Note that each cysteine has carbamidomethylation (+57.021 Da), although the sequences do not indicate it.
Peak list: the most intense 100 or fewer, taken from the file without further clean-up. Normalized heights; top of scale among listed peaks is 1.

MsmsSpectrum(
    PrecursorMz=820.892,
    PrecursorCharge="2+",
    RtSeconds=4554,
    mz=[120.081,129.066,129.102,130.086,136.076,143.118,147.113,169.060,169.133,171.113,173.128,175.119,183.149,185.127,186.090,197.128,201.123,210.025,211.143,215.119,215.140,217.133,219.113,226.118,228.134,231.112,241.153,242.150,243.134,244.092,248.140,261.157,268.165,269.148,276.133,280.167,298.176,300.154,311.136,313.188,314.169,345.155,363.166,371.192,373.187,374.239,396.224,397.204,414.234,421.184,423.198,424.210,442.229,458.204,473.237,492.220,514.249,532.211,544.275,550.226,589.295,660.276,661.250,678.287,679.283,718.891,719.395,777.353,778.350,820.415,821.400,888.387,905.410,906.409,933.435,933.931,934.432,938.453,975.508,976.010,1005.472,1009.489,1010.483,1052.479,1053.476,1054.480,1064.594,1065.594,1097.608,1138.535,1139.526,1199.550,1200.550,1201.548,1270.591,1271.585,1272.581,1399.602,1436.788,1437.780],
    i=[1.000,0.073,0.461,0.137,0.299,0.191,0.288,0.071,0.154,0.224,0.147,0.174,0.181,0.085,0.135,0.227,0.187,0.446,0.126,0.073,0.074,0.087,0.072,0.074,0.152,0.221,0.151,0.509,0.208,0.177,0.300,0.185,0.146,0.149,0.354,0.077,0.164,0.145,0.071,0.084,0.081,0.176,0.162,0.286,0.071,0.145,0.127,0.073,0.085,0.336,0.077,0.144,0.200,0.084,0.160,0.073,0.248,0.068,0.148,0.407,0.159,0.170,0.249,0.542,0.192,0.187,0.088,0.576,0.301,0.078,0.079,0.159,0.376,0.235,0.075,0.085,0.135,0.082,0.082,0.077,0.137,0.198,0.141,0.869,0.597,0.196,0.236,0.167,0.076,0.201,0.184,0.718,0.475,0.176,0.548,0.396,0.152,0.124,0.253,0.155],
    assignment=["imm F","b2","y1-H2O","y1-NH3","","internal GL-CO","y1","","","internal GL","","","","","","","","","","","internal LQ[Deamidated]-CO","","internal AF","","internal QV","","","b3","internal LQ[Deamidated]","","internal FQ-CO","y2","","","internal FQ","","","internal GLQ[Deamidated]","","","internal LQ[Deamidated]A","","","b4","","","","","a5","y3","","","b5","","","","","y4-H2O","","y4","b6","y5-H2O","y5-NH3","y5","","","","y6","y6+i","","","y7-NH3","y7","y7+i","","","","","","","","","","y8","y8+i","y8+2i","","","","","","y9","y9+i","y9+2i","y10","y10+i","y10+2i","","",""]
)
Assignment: AGLQ[Deamidated]AFFQVQECNK - secure
Monoisotopic mass: 1639.7664 Da
Intensity explained: 60%
Cleavages seen: 12 of 13
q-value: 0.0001
From protein: Ceruloplasmin (CP, P00450)
Species: Homo sapiens
Neutral mass: 1639.769 Da
Order not shown by the fragments: A1-G2

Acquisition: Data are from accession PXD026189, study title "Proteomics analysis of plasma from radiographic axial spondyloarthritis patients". The analysed material came from Homo sapiens. Sample details: material: depleted plasma; treatment: adalimumab; clinical group: axial spondyloarthritis, responder. Protease: trypsin. Run on Q Exactive HF.